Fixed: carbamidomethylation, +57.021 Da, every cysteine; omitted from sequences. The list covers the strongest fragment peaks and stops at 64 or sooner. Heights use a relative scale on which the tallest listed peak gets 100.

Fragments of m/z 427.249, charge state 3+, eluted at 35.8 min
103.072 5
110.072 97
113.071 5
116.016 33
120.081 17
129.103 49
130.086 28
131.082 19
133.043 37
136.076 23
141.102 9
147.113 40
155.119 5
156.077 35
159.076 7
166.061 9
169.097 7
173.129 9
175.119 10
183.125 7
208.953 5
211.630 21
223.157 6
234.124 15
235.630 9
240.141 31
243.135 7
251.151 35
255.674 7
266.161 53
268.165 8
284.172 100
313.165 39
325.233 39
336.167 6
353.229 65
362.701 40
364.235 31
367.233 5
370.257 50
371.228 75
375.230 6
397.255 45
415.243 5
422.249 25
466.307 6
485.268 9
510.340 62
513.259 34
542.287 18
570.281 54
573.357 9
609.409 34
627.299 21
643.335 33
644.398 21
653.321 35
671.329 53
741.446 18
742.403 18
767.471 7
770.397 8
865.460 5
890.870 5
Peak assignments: 147.113 y1 +K | 284.172 y2 +H | 397.255 y3 +I | 510.340 y4 +L | 255.674 y4^2 | 609.409 y5 +V | 767.471 y7 +GT | 183.125 b1 +[+26.0157]-R | 353.229 b3 +GL | 513.259 b4 +C | 570.281 b5 +G | 671.329 b6 +T | 336.167 b6^2 | 770.397 b7 +V | 129.103 y1-H2O | 130.086 y1-NH3 | 266.161 y2-H2O | 653.321 b6-H2O | 325.233 a3 | 485.268 a4 | 542.287 a5 | 643.335 a6 | 742.403 a7 | 131.082 GT-CO internal | 159.076 GT internal | 223.157 IH-CO internal | 251.151 IH internal | 364.235 LIH internal | 371.228 GTVL internal | 110.072 imm(H) | 133.043 imm(C(cam))
What it could be:
  [+26.0157]-RGLCGTVLIHK: 0.80

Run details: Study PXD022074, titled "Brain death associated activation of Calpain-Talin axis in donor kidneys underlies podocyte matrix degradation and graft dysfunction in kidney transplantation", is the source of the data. Organism(s): Homo sapiens. The digestion used trypsin. The mass spectrometer used for acquisition was Q Exactive HF.